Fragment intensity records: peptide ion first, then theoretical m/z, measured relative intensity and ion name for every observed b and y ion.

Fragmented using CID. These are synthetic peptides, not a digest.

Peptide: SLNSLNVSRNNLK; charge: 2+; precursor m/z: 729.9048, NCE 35
<peaks>
260.197[66] = y2+
315.166[98] = b3+
366.212[92] = y6++
374.240[100] = y3+
402.198[129] = b4+
486.267[92] = b9++
488.283[221] = y4+
515.282[161] = b5+
529.309[125] = y9++
543.289[207] = b10++
572.825[272] = y10++
600.310[427] = b11++
629.847[1000] = y11++
644.384[335] = y5+
656.852[485] = b12++
686.389[262] = y12++
815.426[48] = b8+
830.484[415] = y7+
944.527[885] = y8+
971.527[285] = b9+
1057.611[232] = y9+
1085.570[152] = b10+
1144.643[189] = y10+
1199.613[356] = b11+
1258.686[127] = y11+
1312.697[683] = b12+
</peaks>

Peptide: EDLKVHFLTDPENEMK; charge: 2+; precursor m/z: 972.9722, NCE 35
<peaks>
278.153[6] = y2+
358.161[13] = b3+
407.196[10] = y3+
482.208[4] = y8++
486.256[24] = b4+
521.239[48] = y4+
542.295[2] = b9++
585.324[58] = b5+
599.809[2] = b10++
612.284[1] = y10++
648.335[4] = b11++
650.281[7] = y5+
680.814[21] = y11++
722.383[51] = b6+
730.348[47] = y12++
747.334[1000] = y6+
769.878[7] = b13++
794.395[48] = y13++
834.399[42] = b14++
850.937[601] = y14++
862.361[86] = y7+
869.452[62] = b7+
899.919[94] = b15++
908.451[57] = y15++
963.409[29] = y8+
982.536[30] = b8+
1076.493[130] = y9+
1083.583[56] = b9+
1198.610[555] = b10+
1223.561[133] = y10+
1295.663[4] = b11+
1360.620[214] = y11+
1424.706[30] = b12+
1459.689[68] = y12+
1538.749[6] = b13+
1587.784[2] = y13+
1667.791[24] = b14+
1798.832[3] = b15+
</peaks>

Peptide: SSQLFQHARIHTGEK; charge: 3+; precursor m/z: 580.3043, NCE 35
<peaks>
167.092[1] = y3++
175.071[30] = b2+
276.155[16] = y2+
286.145[8] = y5++
303.130[51] = b3+
333.177[25] = y3+
414.704[21] = b7++
416.214[78] = b4+
420.738[31] = y7++
434.225[69] = y4+
450.222[24] = b8++
456.257[92] = y8++
524.786[144] = y9++
528.273[126] = b9++
563.282[266] = b5+
571.283[1000] = y5+
588.815[77] = y10++
653.344[213] = b11++
662.349[956] = y11++
684.367[84] = y6+
691.341[62] = b6+
718.891[984] = y12++
732.379[93] = b13++
782.921[535] = y13++
796.900[232] = b14++
826.437[65] = y14++
828.400[32] = b7+
840.469[13] = y7+
899.437[30] = b8+
911.506[15] = y8+
1048.565[3] = y9+
1055.538[5] = b9+
1168.622[8] = b10+
</peaks>